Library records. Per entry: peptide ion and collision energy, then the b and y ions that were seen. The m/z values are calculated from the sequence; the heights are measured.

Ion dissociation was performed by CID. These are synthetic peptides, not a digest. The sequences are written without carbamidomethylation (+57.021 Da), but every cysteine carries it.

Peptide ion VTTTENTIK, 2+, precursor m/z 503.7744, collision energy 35
147.113 1 y1
201.123 24 b2
238.147 1 y4^2
260.197 9 y2
302.171 2 b3
353.193 1 y6^2
361.245 2 y3
403.716 15 y7^2
454.240 14 y8^2
475.287 13 y4
532.261 4 b5
604.330 10 y5
646.304 1 b6
705.378 14 y6
747.352 4 b7
806.425 100 y7
860.436 6 b8
907.473 9 y8

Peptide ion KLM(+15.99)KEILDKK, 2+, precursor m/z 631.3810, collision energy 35
242.186 2 b2
275.208 52 y2
373.226 1 y6^2
380.225 1 b6^2
389.222 2 b3
390.235 6 y3
436.767 3 b7^2
437.274 2 y7^2
494.281 9 b8^2
503.319 8 y4
510.792 1 y8^2
517.317 11 b4
558.328 93 b9^2
567.334 66 y9^2
616.403 14 y5
646.359 2 b5
745.445 9 y6
759.443 7 b6
872.527 11 b7
873.540 14 y7
987.554 100 b8
1020.576 8 y8
1115.649 12 b9
1133.660 9 y9

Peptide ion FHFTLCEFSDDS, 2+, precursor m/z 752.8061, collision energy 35
221.077 1 y2
285.135 3 b2
336.104 3 y3
423.136 12 y4
432.203 5 b3
468.208 1 b7^2
533.251 6 b4
541.742 4 b8^2
570.204 21 y5
585.258 6 b9^2
642.771 16 b10^2
646.335 22 b5
679.272 1 y11^2
699.247 17 y6
700.285 100 b11^2
806.365 26 b6
859.277 20 y7
935.408 40 b7
972.362 6 y8
1073.409 2 y9
1082.476 62 b8
1169.508 19 b9
1220.478 2 y10
1284.535 15 b10
1357.536 1 y11
1399.562 1 b11

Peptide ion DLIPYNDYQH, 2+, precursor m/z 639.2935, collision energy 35
229.118 13 b2
284.135 1 y2
338.638 1 y5^2
342.202 19 b3
420.170 1 y6^2
439.255 1 b4
447.199 1 y3
468.696 33 y7^2
525.238 8 y8^2
562.226 1 y4
581.780 1 y9^2
602.318 1 b5
676.269 1 y5
716.361 1 b6
831.388 1 b7
839.332 1 y6
936.385 100 y7
994.452 1 b8
1049.469 1 y8
1122.510 1 b9
1162.553 1 y9

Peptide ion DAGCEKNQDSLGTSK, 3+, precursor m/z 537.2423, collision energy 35
168.100 1 y3^2
187.071 6 b2
234.145 1 y2
244.093 2 b3
296.669 1 y6^2
331.134 1 b6^2
335.193 1 y3
354.182 1 y7^2
388.156 3 b7^2
392.214 16 y4
404.123 4 b4
418.211 3 y8^2
452.185 10 b8^2
475.233 11 y9^2
505.298 9 y5
509.698 21 b9^2
539.280 1 y10^2
553.214 5 b10^2
592.330 23 y6
603.802 18 y11^2
609.756 4 b11^2
638.267 1 b12^2
661.261 3 b6
683.817 12 y12^2
688.791 1 b13^2
707.357 17 y7
712.328 100 y13^2
732.307 1 b14^2
747.846 2 y14^2
775.304 3 b7
835.416 2 y8
903.362 1 b8
949.458 1 y9
1018.389 1 b9
1077.553 1 y10
1105.422 1 b10

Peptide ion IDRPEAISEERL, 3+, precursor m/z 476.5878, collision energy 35
132.102 1 y1
193.113 1 b3^2
209.126 1 y3^2
229.118 2 b2
241.640 1 b4^2
273.648 2 y4^2
288.203 3 y2
306.161 1 b5^2
317.164 38 y5^2
341.680 11 b6^2
373.706 16 y6^2
385.219 13 b3
398.222 78 b7^2
409.224 2 y7^2
417.246 25 y3
441.738 23 b8^2
482.272 1 b4
506.259 6 b9^2
522.272 1 y9^2
546.288 27 y4
570.780 2 b10^2
600.323 9 y10^2
611.315 4 b5
633.320 100 y5
648.831 11 b11^2
657.836 9 y11^2
682.352 45 b6
746.404 3 y6
795.436 25 b7
817.441 1 y7
882.468 2 b8
946.484 1 y8
1011.511 1 b9

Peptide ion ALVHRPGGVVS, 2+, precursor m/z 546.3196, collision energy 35
185.128 5 b2
205.118 2 y2
284.197 2 b3
289.182 1 b5^2
304.187 1 y3
336.195 1 y7^2
361.208 1 y4
366.219 1 b7^2
394.730 2 b8^2
404.725 28 y8^2
418.230 1 y5
421.256 9 b4
444.264 33 b9^2
454.259 39 y9^2
493.798 100 b10^2
510.801 4 y10^2
515.282 22 y6
577.357 25 b5
671.383 22 y7
674.410 1 b6
731.431 1 b7
788.453 1 b8
808.442 32 y8
887.521 10 b9
907.511 9 y9
986.589 1 b10
1020.595 1 y10

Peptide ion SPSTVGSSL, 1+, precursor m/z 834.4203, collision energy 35
272.124 1 b3
306.166 2 y3
363.187 6 y4
373.172 12 b4
462.256 35 y5
472.240 100 b5
529.262 50 b6
563.304 43 y6
616.294 51 b7
650.336 37 y7
703.326 75 b8
747.388 11 y8

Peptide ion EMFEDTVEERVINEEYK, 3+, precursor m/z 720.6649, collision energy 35
261.090 2 b2
284.634 1 y4^2
310.176 2 y2
341.656 1 y5^2
398.198 2 y6^2
408.159 1 b3
439.219 2 y3
525.783 7 y8^2
537.201 2 b4
568.261 1 y4
590.304 12 y9^2
633.769 60 b10^2
652.228 1 b5
654.825 39 y10^2
682.304 17 y5
683.303 7 b11^2
704.359 23 y11^2
754.883 45 y12^2
795.388 17 y6
812.397 100 y13^2
861.388 1 b14^2
876.918 66 y14^2
894.457 3 y7
925.909 1 b15^2
950.452 48 y15^2
1007.441 1 b16^2
1266.531 1 b10
1478.683 1 b12

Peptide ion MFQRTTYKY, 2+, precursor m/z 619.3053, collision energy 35
182.081 1 y1
279.116 8 b2
310.176 12 y2
338.171 1 y5^2
383.189 1 b6^2
407.175 5 b3
464.721 3 b7^2
473.239 4 y3
480.251 3 y7^2
528.768 15 b8^2
553.785 3 y8^2
563.276 7 b4
574.287 8 y4
664.324 6 b5
675.335 1 y5
765.371 31 b6
831.436 3 y6
928.435 100 b7
959.495 9 y7
1056.530 9 b8
1106.563 3 y8